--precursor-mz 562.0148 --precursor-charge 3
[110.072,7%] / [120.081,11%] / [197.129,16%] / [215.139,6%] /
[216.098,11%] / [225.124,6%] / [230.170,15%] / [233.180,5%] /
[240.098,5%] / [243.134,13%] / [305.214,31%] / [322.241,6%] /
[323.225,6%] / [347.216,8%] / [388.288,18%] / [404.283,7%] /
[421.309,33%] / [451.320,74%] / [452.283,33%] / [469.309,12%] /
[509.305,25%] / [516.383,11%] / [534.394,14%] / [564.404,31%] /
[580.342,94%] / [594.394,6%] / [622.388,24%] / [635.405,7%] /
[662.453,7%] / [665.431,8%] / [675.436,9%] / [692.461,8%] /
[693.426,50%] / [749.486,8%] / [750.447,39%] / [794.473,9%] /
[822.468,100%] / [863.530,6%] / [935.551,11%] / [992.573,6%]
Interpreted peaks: 120.081 imm F; 305.214 cleaved tag; 451.320 y1+; 452.283 b1+; 509.305 b2+; 564.404 y2+; 594.394 a3+; 622.388 b3+; 675.436 y3-NH3+; 692.461 y3+; 750.447 b4+; 863.530 b5+; 992.573 b6+
Best hit: (tmtpro)-FGLQLEQLK(tmtpro) (prob. 99%)
Modified residues: a TMTpro tag on the N-terminus and a TMTpro tag on K9
Elemental formula: C66[13C]14H132N14[15N]4O20
Error: +0.6 ppm
Cleavages seen: 8 of 8
Precursor neutral mass: 1683.023 Da

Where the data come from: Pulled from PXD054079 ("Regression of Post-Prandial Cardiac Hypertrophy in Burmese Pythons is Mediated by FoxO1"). The sample under study is from Python bivittatus. The sample: material: heart ventricle tissue; mixed: pooled feeding timepoints (TMT multiplex). The protease here was trypsin. Tandem mass spectra were obtained on Q Exactive HF-X. Fragments with a clear isotope pattern were recalculated as singly charged ions.